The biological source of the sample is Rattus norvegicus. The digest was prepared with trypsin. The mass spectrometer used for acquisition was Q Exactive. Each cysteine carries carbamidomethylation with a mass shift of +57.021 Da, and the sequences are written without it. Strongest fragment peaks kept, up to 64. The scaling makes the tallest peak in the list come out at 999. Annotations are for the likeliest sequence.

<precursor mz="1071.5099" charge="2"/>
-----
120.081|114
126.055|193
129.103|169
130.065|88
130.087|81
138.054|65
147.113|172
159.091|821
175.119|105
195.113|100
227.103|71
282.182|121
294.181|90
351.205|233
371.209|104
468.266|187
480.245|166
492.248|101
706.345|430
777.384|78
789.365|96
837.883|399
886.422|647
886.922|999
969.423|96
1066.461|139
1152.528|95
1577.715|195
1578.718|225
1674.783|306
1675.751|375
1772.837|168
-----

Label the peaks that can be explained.
147.113: y1+ +K, 294.181: y2+ +F, 351.205: y3+ +G, 480.245: y4+ +E, 706.345: y6+ +PE, 777.384: y7+ +A, 1152.528: y12+, 1577.715: y16+, 789.365: y16++, 1674.783: y17+ +P, 837.883: y17++, 886.422: y18++ +P, 371.209: b3+ +IAW, 468.266: b4+ +P, 129.103: y1-H2O+, 130.087: y1-NH3+, 195.113: PP internal, 227.103: PE internal, 492.248: PPPAE internal, 120.081: Imm-F, 159.091: Imm-W, 886.922: y18++ M+1, 1578.718: y16+ M+1

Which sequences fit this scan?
{"IAWPPPAEQGSSGSAPEEGFK": 0.99}

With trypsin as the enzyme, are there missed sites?
No.